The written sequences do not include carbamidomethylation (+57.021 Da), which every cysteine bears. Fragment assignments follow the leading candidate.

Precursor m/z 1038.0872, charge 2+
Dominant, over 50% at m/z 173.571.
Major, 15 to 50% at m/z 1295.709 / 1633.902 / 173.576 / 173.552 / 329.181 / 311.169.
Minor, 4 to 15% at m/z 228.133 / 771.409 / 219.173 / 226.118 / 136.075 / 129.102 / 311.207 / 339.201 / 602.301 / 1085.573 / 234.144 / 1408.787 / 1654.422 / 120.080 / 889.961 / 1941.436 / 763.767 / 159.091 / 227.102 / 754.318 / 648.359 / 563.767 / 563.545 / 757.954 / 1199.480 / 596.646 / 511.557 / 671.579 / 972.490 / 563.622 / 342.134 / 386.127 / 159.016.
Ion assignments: nothing assigned
Top hit: no peptide assigned
Neutral mass: 2074.160 Da

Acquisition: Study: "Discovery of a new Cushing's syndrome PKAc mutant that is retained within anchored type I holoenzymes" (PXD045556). Species listed for the study: Escherichia coli and Homo sapiens. Recorded for this sample: material: purified recombinant PKA catalytic subunit; genotype: PKAc W196G; method: nano-LC C18, Orbitrap Fusion, HCD DDA.